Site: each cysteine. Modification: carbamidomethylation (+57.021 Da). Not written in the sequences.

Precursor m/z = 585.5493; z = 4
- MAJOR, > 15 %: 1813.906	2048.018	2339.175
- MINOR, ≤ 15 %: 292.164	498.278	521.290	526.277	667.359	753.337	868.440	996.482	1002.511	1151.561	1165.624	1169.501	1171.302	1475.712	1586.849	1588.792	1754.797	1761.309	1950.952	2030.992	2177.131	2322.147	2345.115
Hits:
* YKPHPQISK[hydroxyisobutyryl]VANHMDGFQR (outside chance)
Precursor neutral mass: 2338.168 Da
Annotation: y6+ (753.337), y12+ (1475.712), y13+ (1588.792), y15+ (1813.906), y16+ (1950.952), y17+ (2048.018), b2+ (292.164), b4+ (526.277), b13+ (1586.849), y17-NH3+ (2030.992), parent+ (2339.175)

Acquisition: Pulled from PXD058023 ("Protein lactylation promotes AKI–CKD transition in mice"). The biological material was derived from Mus musculus. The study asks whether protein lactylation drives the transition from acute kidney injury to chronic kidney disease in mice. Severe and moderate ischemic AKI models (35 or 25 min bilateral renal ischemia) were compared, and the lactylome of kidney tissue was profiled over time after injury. Conditions of this sample: material: kidney. Proteolytic enzyme: trypsin. MS/MS acquired on timsTOF Pro. Processing: isotope clusters collapsed and converted to charge 1; other peaks left as measured.